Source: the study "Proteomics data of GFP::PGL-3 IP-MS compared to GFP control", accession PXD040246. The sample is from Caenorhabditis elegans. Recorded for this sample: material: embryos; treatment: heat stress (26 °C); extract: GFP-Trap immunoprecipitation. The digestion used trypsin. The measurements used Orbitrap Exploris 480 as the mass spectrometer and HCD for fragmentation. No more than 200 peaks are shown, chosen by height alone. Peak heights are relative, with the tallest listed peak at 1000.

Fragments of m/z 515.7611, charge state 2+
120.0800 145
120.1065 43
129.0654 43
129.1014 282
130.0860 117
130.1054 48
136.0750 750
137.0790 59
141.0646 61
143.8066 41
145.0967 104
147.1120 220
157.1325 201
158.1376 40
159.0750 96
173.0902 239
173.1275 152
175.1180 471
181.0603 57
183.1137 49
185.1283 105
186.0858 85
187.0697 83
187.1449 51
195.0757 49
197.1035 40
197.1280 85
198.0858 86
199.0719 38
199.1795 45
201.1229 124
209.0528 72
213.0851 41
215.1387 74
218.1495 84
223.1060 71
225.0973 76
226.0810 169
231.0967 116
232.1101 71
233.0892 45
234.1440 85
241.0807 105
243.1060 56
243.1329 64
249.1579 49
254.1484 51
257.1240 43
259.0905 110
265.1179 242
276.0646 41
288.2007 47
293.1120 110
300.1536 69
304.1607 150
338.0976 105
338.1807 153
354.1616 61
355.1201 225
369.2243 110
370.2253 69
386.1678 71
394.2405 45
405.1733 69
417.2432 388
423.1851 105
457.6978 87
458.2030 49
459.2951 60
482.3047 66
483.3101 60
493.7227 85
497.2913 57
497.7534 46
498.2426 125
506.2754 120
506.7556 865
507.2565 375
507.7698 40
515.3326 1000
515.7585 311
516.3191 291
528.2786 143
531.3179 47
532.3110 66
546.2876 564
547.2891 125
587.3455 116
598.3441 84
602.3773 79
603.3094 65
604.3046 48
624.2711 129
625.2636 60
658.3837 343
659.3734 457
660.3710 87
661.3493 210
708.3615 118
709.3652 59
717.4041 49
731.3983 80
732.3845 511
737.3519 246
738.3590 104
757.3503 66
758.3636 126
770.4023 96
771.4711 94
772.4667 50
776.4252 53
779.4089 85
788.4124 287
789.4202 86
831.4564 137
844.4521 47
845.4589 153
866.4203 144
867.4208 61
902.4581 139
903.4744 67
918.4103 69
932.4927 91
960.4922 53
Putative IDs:
#1 QNELEIER (confidence 0.99)
Modified residues: none
Mass error: -1.4 ppm
Bond coverage: 7 of 7
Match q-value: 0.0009
Protein match: MICOS complex subunit MIC60-1 (immt-1, Q22505)
Taxon: Caenorhabditis elegans
Annotation: 506.7556 parent-H2O²⁺ | 546.2876 y4 | 175.1180 y1 | 659.3734 y5 | 417.2432 y3 | 507.2565 parent-H2O²⁺ M+1 | 515.7585 parent²⁺ | 788.4124 y6 | 355.1201 b3-NH3 | 226.0810 b2-NH3 | 304.1607 y2 | 528.2786 y4-H2O | 902.4581 y7 | 547.2891 y4 M+1 | 770.4023 y6-H2O | 660.3710 y5 M+1 | 789.4202 y6 M+1 | 225.0973 b2-H2O | 243.1060 b2